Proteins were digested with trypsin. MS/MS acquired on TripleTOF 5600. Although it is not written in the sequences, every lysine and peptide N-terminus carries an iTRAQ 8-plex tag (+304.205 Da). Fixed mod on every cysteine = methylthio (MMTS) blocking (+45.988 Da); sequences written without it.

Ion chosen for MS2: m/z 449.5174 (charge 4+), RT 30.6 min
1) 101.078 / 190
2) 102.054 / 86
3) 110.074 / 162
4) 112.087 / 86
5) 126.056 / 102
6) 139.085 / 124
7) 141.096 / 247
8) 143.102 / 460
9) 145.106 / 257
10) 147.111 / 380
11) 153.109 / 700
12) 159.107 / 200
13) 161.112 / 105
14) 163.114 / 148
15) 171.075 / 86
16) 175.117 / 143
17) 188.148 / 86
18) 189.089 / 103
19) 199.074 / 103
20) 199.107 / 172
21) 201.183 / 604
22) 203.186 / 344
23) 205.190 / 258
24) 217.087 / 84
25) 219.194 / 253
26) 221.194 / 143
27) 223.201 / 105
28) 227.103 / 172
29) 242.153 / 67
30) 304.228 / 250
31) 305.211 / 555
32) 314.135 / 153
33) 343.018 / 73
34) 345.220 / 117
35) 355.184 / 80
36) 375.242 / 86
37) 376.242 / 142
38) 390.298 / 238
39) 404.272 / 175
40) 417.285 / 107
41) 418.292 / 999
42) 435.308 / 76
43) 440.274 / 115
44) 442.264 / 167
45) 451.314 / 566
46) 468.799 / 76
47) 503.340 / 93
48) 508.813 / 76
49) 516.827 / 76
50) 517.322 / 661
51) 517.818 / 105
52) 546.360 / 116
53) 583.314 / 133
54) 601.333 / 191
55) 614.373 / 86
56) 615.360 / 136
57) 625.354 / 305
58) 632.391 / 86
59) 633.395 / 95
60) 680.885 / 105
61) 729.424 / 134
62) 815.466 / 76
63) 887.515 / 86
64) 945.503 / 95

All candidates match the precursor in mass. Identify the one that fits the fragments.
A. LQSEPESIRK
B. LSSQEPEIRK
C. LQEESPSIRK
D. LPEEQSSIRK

Choice A, LQSEPESIRK.

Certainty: very high
Labelled peaks:
mz,ion
451.31,y1
404.27,y4^2
468.80,y5^2
517.32,y6^2
345.22,y6^3
625.35,y8^2
418.29,b1
546.36,b2
633.40,b3
508.81,y6-17^2
680.89,y9-17^2
390.30,a1
314.14,internal SEP
102.05,E immonium
112.09,R-17 immonium